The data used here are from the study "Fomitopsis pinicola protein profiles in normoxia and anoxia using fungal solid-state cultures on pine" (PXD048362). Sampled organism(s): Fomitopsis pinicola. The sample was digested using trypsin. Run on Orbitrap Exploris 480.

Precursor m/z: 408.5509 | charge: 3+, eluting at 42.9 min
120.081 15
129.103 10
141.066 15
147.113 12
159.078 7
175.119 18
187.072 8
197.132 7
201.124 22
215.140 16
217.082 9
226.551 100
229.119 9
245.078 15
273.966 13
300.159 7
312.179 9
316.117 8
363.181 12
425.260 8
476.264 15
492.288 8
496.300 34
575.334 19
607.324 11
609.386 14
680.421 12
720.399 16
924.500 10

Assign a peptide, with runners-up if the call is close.
ADLDEAIALHR - very high, 99%

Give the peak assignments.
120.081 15 ?
129.103 10 ?
141.066 15 ?
147.113 12 ?
159.078 7 a(2)
175.119 18 y(1)
187.072 8 b(2)
197.132 7 ?
201.124 22 ?
215.140 16 ?
217.082 9 ?
226.551 100 ?
229.119 9 ?
245.078 15 ?
273.966 13 ?
300.159 7 b(3)
312.179 9 y(2)
316.117 8 int(DEA)
363.181 12 ?
425.260 8 y(3)
476.264 15 ?
492.288 8 ?
496.300 34 y(4)
575.334 19 ?
607.324 11 ?
609.386 14 y(5)
680.421 12 y(6)
720.399 16 ?
924.500 10 y(8)

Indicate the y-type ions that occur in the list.
y1, y2, y3, y4, y5, y6 and y8.

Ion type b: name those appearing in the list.
b2 and b3.

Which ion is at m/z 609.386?
m/z 609.386 is assigned as y(5), that is, the last 5 residues (IALHR), charge 1+.